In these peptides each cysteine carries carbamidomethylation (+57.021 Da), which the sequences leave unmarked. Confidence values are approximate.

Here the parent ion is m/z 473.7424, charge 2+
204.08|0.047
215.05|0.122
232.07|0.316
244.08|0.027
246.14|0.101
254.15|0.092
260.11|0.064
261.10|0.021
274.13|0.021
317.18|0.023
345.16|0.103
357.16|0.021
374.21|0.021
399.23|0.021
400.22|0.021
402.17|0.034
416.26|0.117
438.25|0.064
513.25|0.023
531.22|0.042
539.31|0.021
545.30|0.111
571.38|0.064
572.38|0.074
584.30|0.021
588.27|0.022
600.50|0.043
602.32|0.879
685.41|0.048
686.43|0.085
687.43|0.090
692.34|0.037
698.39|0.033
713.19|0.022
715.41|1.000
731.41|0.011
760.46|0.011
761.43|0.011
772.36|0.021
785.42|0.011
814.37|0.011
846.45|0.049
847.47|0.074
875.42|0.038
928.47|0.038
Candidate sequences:
* ACIGEGLAR, confident
PTMs: only the fixed ones
Chemical formula: C38H67N13O13S
Taxon: Mus musculus
Observed mass: 945.470 Da
Residues the ladder does not order: A1-C2, G6-A8
Assigned peaks:
| m/z | ion |
|---|---|
| 232.07 | b2 |
| 345.16 | b3 |
| 399.23 | y4-NH3 |
| 416.26 | y4 |
| 531.22 | b5 |
| 545.30 | y5 |
| 584.30 | y6-H2O |
| 602.32 | y6 |
| 698.39 | y7-NH3 |
| 715.41 | y7 |
| 772.36 | b8 |

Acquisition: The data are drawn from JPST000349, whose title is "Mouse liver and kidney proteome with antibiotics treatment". The sample comes from Mus musculus. The study asks how dysbiosis (altered gut flora, for example after antibiotic treatment) changes protein levels in mouse liver and kidney, focusing on drug-metabolizing enzymes and transporters relevant to pharmacokinetics. Proteins were digested with trypsin. The spectra were recorded on TripleTOF 5600.